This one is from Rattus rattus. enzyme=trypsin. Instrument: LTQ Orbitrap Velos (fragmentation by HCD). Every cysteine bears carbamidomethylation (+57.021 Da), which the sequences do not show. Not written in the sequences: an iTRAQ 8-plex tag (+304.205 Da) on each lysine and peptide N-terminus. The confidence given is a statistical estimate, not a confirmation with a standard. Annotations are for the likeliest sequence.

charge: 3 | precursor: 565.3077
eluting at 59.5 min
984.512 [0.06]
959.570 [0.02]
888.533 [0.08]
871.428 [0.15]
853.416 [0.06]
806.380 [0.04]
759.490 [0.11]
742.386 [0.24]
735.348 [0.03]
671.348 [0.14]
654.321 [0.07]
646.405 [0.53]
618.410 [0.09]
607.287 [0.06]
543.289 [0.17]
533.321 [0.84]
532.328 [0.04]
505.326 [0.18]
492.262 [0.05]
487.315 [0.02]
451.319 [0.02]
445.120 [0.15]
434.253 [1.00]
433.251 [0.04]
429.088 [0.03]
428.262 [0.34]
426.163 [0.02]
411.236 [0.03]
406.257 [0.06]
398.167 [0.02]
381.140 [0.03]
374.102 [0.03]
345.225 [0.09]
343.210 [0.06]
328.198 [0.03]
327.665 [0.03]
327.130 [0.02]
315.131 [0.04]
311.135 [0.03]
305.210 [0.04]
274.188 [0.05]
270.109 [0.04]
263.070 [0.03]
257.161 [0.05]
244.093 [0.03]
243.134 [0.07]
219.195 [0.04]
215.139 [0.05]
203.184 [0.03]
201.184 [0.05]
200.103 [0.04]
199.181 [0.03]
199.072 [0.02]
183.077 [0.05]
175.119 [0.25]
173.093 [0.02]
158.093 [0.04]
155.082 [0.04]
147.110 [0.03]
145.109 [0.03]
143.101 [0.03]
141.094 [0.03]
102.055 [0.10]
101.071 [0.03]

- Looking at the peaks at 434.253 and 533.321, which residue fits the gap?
  Difference 99.068, in line with valine (V) (residue mass 99.068).

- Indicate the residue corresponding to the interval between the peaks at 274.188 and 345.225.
  The gap comes to 71.037. The residue that fits is alanine (A), residue mass 71.037.

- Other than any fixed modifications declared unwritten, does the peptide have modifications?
  Yes, the peptide bears oxidation on M9.

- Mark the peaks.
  {"175.119": "y(1)", "274.188": "y(2)", "345.225": "y(3)", "492.262": "y(4)", "607.287": "y(5)", "735.348": "y(6)", "806.380": "y(7)", "434.253": "b(1)", "533.321": "b(2)", "646.405": "b(3)", "759.490": "b(4)", "888.533": "b(5)", "959.570": "b(6)", "158.093": "y(1)-NH3", "257.161": "y(2)-NH3", "328.198": "y(3)-NH3", "428.262": "y(4)-CH4SO", "543.289": "y(5)-CH4SO", "671.348": "y(6)-CH4SO", "742.386": "y(7)-CH4SO", "871.428": "y(8)-CH4SO", "984.512": "y(9)-CH4SO", "406.257": "a(1)", "505.326": "a(2)", "618.410": "a(3)", "200.103": "AQ internal", "215.139": "LE-CO internal", "243.134": "LE internal", "244.093": "QD internal", "263.070": "DM(+15.99) internal", "315.131": "AQD internal", "101.071": "imm(Q)", "102.055": "imm(E)", "305.210": "intact tag"}

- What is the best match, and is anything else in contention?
    EVLLEAQDM(+15.99)AVR, probability 0.99

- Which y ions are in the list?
  y1, y2, y3, y4, y5, y6 and y7.

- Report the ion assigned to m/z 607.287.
  m/z 607.287 is labelled y(5), which refers to the last 5 residues (DMAVR), charge 1+.

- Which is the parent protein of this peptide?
  Large ribosomal subunit protein uL22m (Mrpl22, P0C2C0, Rattus norvegicus), residues 113 to 124.